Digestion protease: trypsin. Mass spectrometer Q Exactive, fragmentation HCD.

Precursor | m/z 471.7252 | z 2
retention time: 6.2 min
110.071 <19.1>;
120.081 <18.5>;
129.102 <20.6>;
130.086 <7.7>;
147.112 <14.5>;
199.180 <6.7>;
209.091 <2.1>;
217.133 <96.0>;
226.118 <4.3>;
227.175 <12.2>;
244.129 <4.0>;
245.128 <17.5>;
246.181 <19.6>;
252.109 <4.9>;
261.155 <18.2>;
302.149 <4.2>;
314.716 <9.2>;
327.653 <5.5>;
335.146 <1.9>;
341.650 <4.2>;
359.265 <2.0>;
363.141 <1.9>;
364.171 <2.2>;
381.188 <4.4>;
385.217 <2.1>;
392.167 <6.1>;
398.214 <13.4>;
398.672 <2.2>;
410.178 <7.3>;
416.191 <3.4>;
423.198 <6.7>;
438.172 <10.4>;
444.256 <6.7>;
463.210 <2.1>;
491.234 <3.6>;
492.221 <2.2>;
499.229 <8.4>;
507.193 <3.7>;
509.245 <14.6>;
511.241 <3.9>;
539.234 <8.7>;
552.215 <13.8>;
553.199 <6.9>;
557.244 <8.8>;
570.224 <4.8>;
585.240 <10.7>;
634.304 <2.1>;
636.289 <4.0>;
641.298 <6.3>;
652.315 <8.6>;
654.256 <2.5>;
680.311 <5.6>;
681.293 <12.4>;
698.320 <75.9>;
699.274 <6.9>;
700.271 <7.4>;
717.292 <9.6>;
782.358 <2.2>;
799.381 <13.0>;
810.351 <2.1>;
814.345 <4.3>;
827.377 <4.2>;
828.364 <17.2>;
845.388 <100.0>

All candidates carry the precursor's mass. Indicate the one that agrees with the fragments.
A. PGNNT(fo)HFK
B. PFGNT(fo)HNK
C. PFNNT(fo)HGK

The answer is B. Count of matched b and y ions: 4 for A, 12 for B and 6 for C.

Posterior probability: 90%
Peak labels: H immonium (110.07) | F immonium (120.08) | y1-H2O (129.10) | y1-NH3 (130.09) | y1 (147.11) | a2 (217.13) | y2-NH3 (244.13) | b2 (245.13) | internal HN (252.11) | y2 (261.16) | b3 (302.15) | b6 2+ (341.65) | y3-NH3 (381.19) | y3 (398.21) | b7 2+ (398.67) | b4 (416.19) | y7 2+ (423.20) | internal GNT(fo)H (438.17) | precursor-NH3 2+ (463.21) | y4-H2O (509.25) | y5 (641.30) | y6-H2O (680.31) | y6-NH3 (681.29) | y6 (698.32) | y7-H2O (827.38) | y7-NH3 (828.36) | y7 (845.39)